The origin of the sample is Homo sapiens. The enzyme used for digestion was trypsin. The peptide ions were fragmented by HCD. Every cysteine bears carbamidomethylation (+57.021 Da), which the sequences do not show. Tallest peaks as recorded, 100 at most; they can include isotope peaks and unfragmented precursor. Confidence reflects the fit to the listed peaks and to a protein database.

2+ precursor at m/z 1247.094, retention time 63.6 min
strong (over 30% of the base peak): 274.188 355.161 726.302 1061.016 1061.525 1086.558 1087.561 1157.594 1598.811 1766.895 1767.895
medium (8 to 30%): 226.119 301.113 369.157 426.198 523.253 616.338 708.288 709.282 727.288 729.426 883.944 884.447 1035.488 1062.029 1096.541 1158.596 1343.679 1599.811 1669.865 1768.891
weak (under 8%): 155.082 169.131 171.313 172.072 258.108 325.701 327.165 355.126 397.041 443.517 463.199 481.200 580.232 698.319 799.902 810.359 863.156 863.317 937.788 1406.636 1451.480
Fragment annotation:
274.188,y2 +VR
616.338,y5 +QVD
729.426,y6 +L
1086.558,y9 +PME
1157.594,y10 +A
1343.679,y11 +W
1598.811,y14 +PSA
799.902,y14 2+
1766.895,y16 +PA
883.944,y16 2+
1061.016,y20 2+
1096.541,y21 2+ +A
172.072,b2 +NG
301.113,b3 +E
726.302,b8
1406.636,b15
355.126,b4-NH3
580.232,b7-NH3
708.288,b8-H2O
709.282,b8-NH3
155.082,int PG
226.119,int APG
258.108,int GEA
327.165,int APSA
355.161,int GEAP
523.253,int PGAEPA
884.447,y16 2+ iso1
1061.525,y20 2+ iso1
1062.029,y20 2+ iso2
1087.561,y9 iso1
1158.596,y10 iso1
1599.811,y14 iso1
1767.895,y16 iso1
1768.891,y16 iso2
Plausible peptides:
- NGEAPGAEPAPSAWAPMELQVDVR as its M+1 isotope (90%)
Monoisotopic mass: 2491.1802 Da | Organism: Homo sapiens | Order not fixed by the main ion series: N1-G2, P5-E8, P9-A10, P11-A13, P16-E18, Q20-D22, V23-R24